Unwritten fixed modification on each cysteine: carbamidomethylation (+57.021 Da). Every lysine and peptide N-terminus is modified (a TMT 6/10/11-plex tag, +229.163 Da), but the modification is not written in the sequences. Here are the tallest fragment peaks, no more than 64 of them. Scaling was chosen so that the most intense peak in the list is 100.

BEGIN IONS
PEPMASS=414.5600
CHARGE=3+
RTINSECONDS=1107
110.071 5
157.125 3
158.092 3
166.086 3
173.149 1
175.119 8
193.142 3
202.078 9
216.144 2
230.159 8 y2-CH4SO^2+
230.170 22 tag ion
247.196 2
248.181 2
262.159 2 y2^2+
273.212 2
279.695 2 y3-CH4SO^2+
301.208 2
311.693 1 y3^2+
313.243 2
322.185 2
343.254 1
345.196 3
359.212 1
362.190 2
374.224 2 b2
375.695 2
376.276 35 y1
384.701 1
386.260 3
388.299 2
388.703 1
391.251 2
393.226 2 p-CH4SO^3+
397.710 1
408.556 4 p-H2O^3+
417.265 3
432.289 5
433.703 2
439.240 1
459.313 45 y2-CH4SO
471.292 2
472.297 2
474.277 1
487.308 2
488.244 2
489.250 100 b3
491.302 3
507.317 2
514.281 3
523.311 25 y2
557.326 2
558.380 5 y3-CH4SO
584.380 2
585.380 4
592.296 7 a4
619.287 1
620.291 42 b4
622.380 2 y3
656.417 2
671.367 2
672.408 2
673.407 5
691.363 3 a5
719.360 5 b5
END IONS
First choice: SGDMVM(ox)K
ID confidence: good
Modifications: oxidation on M6 | Bonds covered: 5 of 6 | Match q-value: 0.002 | Order taken from the database: S1-G2

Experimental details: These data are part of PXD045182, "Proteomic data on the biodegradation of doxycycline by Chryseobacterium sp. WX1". The sample is from Chryseobacterium sp. P567. Recorded for this sample: strain: WX1; material: cells; time: 24 h; medium: doxycycline degradation medium. Proteins were cut into peptides with trypsin. The peptide ions were fragmented by HCD; the mass spectrometer was Orbitrap Exploris 480.